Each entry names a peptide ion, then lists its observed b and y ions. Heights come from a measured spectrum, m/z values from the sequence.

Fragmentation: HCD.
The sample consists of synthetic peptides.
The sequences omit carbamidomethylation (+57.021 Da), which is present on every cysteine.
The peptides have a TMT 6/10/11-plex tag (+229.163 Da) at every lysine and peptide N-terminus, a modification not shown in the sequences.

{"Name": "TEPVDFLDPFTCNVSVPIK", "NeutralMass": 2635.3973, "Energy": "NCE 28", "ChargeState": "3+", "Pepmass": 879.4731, "ions": [[293.710, 6, "y3²⁺"], [376.276, 11, "y1"], [460.260, 6, "b2"], [489.360, 2, "y2"], [586.413, 100, "y3"], [656.382, 6, "b4"], [685.481, 8, "y4"], [745.916, 3, "y11²⁺"], [771.409, 8, "b5"], [772.513, 34, "y5"], [871.581, 4, "y6"], [918.477, 6, "b6"], [985.624, 2, "y7"], [1031.561, 16, "b7"], [1146.588, 46, "b8"], [1246.703, 1, "y9"], [1390.709, 7, "b10"], [1491.757, 3, "b11"]]}

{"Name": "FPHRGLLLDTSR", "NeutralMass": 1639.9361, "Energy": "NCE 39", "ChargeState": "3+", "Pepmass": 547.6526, "ions": [[175.119, 52, "y1"], [262.151, 6, "y2"], [306.179, 8, "b3²⁺"], [363.199, 100, "y3"], [377.239, 57, "b1"], [384.229, 14, "b4²⁺"], [412.740, 5, "b5²⁺"], [469.282, 9, "b6²⁺"], [474.291, 12, "b2"], [478.226, 15, "y4"], [515.804, 5, "y9²⁺"], [525.824, 21, "b7²⁺"], [582.366, 11, "b8²⁺"], [591.310, 18, "y5"], [611.350, 13, "b3"], [632.860, 32, "y11²⁺"], [639.880, 78, "b9²⁺"], [690.404, 5, "b10²⁺"], [704.394, 16, "y6"], [733.919, 10, "b11²⁺"], [817.478, 6, "y7"], [874.499, 32, "y8"], [1050.641, 2, "b7"]]}

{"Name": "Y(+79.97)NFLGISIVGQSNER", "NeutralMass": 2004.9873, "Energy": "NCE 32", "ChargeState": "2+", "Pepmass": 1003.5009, "ions": [[175.119, 54, "y1"], [304.162, 11, "y2"], [418.204, 7, "y3"], [473.200, 33, "b1"], [505.237, 22, "y4"], [587.243, 34, "b2"], [633.295, 7, "y5"], [690.317, 60, "y6"], [734.311, 50, "b3"], [789.385, 37, "y7"], [847.395, 67, "b4"], [902.469, 15, "y8"], [904.417, 38, "b5"], [989.501, 100, "y9"], [1017.501, 55, "b6"], [1102.585, 19, "y10"], [1104.533, 12, "b7"], [1159.607, 76, "y11"], [1217.617, 9, "b8"], [1272.691, 33, "y12"], [1316.685, 34, "b9"], [1419.759, 17, "y13"], [1501.765, 8, "b11"], [1533.802, 20, "y14"], [1831.883, 13, "b14"]]}

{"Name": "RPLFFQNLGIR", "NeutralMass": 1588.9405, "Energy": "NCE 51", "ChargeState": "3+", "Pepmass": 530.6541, "ions": [[175.119, 100, "y1"], [193.639, 9, "b1²⁺"], [242.166, 5, "b2²⁺"], [288.203, 8, "y2"], [298.708, 10, "b3²⁺"], [345.224, 27, "y3"], [372.242, 20, "b4²⁺"], [386.271, 21, "b1"], [445.776, 19, "b5²⁺"], [458.309, 21, "y4"], [483.324, 4, "b2"], [509.805, 31, "b6²⁺"], [566.827, 20, "b7²⁺"], [572.352, 22, "y5"], [596.408, 9, "b3"], [623.369, 1, "b8²⁺"], [700.410, 11, "y6"], [708.422, 2, "b10²⁺"], [743.477, 11, "b4"], [847.478, 11, "y7"], [890.545, 10, "b5"], [994.547, 6, "y8"], [1018.604, 6, "b6"], [1107.631, 3, "y9"], [1132.646, 5, "b7"], [1204.684, 4, "y10"]]}

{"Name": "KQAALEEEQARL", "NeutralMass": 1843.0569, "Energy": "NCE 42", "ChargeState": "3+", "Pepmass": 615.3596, "ions": [[132.102, 7, "y1"], [288.203, 11, "y2"], [294.218, 36, "b1²⁺"], [358.247, 75, "b2²⁺"], [359.240, 17, "y3"], [393.766, 91, "b3²⁺"], [429.284, 100, "b4²⁺"], [485.826, 57, "b5²⁺"], [487.299, 33, "y4"], [550.347, 78, "b6²⁺"], [587.428, 13, "b1"], [614.869, 65, "b7²⁺"], [616.341, 35, "y5"], [679.390, 32, "b8²⁺"], [715.487, 6, "b2"], [743.419, 9, "b9²⁺"], [745.384, 23, "y6"], [778.938, 10, "b10²⁺"], [786.524, 7, "b3"], [857.561, 6, "b4"], [874.427, 27, "y7"], [987.511, 11, "y8"], [1058.548, 15, "y9"], [1099.688, 3, "b6"], [1129.585, 12, "y10"], [1257.643, 8, "y11"]]}

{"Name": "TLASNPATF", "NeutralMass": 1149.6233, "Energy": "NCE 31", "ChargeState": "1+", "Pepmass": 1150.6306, "ions": [[267.134, 4, "y2"], [331.218, 22, "b1"], [435.224, 8, "y4"], [444.302, 35, "b2"], [515.339, 50, "b3"], [549.267, 1, "y5"], [602.371, 50, "b4"], [716.414, 100, "b5"], [813.467, 11, "b6"], [884.504, 20, "b7"], [985.552, 12, "b8"]]}

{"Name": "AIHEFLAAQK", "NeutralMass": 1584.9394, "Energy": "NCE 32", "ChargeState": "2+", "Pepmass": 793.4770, "ions": [[301.207, 87, "b1"], [376.276, 50, "y1"], [414.234, 4, "b5²⁺"], [414.291, 100, "b2"], [470.776, 3, "b6²⁺"], [504.334, 40, "y2"], [506.295, 2, "b7²⁺"], [541.813, 2, "b8²⁺"], [551.350, 49, "b3"], [575.371, 57, "y3"], [586.835, 17, "y8²⁺"], [643.377, 6, "y9²⁺"], [646.409, 72, "y4"], [680.393, 67, "b4"], [759.493, 44, "y5"], [827.461, 49, "b5"], [906.561, 72, "y6"], [940.545, 43, "b6"], [1011.582, 39, "b7"], [1035.604, 54, "y7"], [1082.620, 23, "b8"], [1172.662, 66, "y8"], [1210.678, 15, "b9"], [1285.747, 18, "y9"]]}

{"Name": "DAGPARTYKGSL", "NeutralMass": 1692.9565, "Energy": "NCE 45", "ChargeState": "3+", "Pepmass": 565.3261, "ions": [[132.102, 9, "y1"], [219.134, 4, "y2"], [345.197, 65, "b1"], [399.227, 10, "b6²⁺"], [416.234, 25, "b2"], [449.751, 2, "b7²⁺"], [473.256, 100, "b3"], [570.308, 8, "b4"], [611.361, 3, "y9²⁺"], [633.413, 15, "y4"], [639.872, 5, "y10²⁺"], [641.346, 19, "b5"], [675.391, 29, "y11²⁺"], [738.422, 2, "b10²⁺"], [796.477, 10, "y5"], [897.524, 9, "y6"], [1061.558, 6, "b8"]]}

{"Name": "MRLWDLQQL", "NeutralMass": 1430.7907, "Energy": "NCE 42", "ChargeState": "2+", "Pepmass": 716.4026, "ions": [[132.102, 7, "y1"], [260.160, 2, "y2"], [361.211, 5, "b1"], [408.741, 3, "b4²⁺"], [466.255, 100, "b5²⁺"], [517.312, 6, "b2"], [522.797, 8, "b6²⁺"], [586.826, 15, "b7²⁺"], [630.396, 1, "b3"], [650.855, 2, "b8²⁺"], [816.475, 3, "b4"], [915.493, 10, "y7"], [931.502, 35, "b5"], [1044.586, 7, "b6"], [1172.645, 4, "b7"]]}

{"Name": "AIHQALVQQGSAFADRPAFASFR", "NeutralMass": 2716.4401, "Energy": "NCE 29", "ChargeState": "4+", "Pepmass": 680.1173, "ions": [[175.119, 5, "y1"], [276.179, 4, "b3²⁺"], [301.207, 2, "b1"], [340.208, 56, "b4²⁺"], [375.727, 100, "b5²⁺"], [414.291, 8, "b2"], [432.269, 46, "b6²⁺"], [476.262, 11, "y8²⁺"], [481.803, 15, "b7²⁺"], [545.832, 9, "b8²⁺"], [551.350, 25, "b3"], [569.294, 4, "y10²⁺"], [609.861, 4, "b9²⁺"], [642.828, 6, "y11²⁺"], [674.036, 4, "b17³⁺"], [678.346, 6, "y12²⁺"], [679.409, 40, "b4"], [721.862, 8, "y13²⁺"], [750.373, 38, "y14²⁺"], [795.415, 6, "y7"], [814.402, 35, "y15²⁺"], [863.530, 8, "b6"], [878.432, 57, "y16²⁺"], [927.966, 39, "y17²⁺"], [951.516, 2, "y8"], [962.598, 7, "b7"], [984.508, 17, "y18²⁺"], [1020.026, 12, "y19²⁺"]]}

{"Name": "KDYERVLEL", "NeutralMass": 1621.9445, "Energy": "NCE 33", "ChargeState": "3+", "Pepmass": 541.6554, "ions": [[294.218, 10, "b1²⁺"], [351.731, 100, "b2²⁺"], [497.784, 20, "b4²⁺"], [746.432, 10, "b8²⁺"], [921.504, 40, "y7"]]}

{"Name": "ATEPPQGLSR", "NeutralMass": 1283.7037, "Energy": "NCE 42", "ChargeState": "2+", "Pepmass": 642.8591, "ions": [[175.119, 40, "y1"], [262.151, 8, "y2"], [301.207, 37, "b1"], [329.188, 2, "y6²⁺"], [375.235, 2, "y3"], [377.714, 4, "y7²⁺"], [402.255, 28, "b2"], [432.257, 8, "y4"], [531.298, 92, "b3"], [560.315, 3, "y5"], [628.350, 20, "b4"], [657.368, 9, "y6"], [725.403, 1, "b5"], [754.421, 100, "y7"], [853.462, 5, "b6"], [883.463, 5, "y8"], [910.483, 10, "b7"], [984.511, 8, "y9"], [1023.567, 2, "b8"]]}

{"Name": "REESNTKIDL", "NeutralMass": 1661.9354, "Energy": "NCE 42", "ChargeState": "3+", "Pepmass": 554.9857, "ions": [[132.102, 46, "y1"], [193.639, 50, "b1²⁺"], [247.129, 77, "y2"], [258.161, 42, "b2²⁺"], [322.682, 100, "b3²⁺"], [366.198, 27, "b4²⁺"], [386.271, 35, "b1"], [423.219, 73, "b5²⁺"], [473.743, 54, "b6²⁺"], [515.314, 12, "b2"], [574.822, 46, "y8²⁺"], [644.357, 73, "b3"], [652.372, 85, "b7²⁺"], [708.914, 8, "b8²⁺"], [717.471, 31, "y4"], [731.389, 15, "b4"], [766.428, 8, "b9²⁺"], [818.518, 15, "y5"], [845.431, 23, "b5"], [932.561, 4, "y6"], [946.479, 38, "b6"], [1019.593, 12, "y7"], [1148.636, 4, "y8"], [1277.679, 4, "y9"]]}

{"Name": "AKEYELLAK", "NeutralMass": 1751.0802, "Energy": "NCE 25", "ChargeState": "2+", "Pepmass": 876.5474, "ions": [[376.276, 100, "y1"], [447.313, 79, "y2"], [560.397, 49, "y3"], [653.395, 22, "b7²⁺"], [658.465, 26, "b2"], [673.481, 49, "y4"], [688.913, 25, "b8²⁺"], [726.447, 34, "y8²⁺"], [787.508, 37, "b3"], [802.524, 23, "y5"], [950.571, 26, "b4"], [965.587, 41, "y6"], [1079.614, 49, "b5"], [1192.698, 31, "b6"], [1305.782, 65, "b7"], [1376.819, 70, "b8"]]}